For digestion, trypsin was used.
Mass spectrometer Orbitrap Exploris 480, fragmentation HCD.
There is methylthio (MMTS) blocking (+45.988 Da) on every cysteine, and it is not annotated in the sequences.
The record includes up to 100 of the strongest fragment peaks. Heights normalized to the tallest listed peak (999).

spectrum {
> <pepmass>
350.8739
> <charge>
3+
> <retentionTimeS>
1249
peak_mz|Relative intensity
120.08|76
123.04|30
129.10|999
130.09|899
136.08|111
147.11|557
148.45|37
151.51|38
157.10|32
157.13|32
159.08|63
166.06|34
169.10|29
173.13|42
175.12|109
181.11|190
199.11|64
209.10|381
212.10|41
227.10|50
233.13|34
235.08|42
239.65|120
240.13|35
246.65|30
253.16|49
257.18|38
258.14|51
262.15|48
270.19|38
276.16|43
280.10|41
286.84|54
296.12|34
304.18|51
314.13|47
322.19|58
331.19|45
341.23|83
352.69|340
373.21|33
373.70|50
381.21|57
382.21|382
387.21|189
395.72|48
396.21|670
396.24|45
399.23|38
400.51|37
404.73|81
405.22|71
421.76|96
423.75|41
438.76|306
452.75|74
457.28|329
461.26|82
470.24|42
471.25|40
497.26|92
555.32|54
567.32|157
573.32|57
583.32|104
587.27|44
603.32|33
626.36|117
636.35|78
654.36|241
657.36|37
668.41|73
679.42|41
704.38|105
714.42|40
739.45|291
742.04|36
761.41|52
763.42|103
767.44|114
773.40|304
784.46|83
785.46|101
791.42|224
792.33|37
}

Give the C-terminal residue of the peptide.
The residue is lysine (K).

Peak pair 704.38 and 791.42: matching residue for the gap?
The match is serine (S): gap 87.04, residue mass 87.03.

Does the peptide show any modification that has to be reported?
Modifications to report: none.

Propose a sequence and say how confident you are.
HALRPESIK
Match probability: 99%
Other contenders: none found

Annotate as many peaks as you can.
  129.10 y1-H2O
  130.09 y1-NH3
  147.11 y1
  181.11 a2
  199.11 internal PE-CO
  209.10 b2
  227.10 internal PE
  239.65 b4 2+
  270.19 internal LR
  296.12 internal PES-H2O
  304.18 b3-H2O
  314.13 internal PES
  322.19 b3
  341.23 internal ALR
  352.69 b6 2+
  387.21 b7-H2O 2+
  396.21 b7 2+
  421.76 y7 2+
  452.75 b8 2+
  457.28 y8 2+
  461.26 b4-NH3
  470.24 internal RPES
  573.32 y5
  704.38 b6
  763.42 a7
  773.40 b7-H2O
  791.42 b7

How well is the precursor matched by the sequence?
Calculated m/z: 350.8733; error: +1.6 ppm.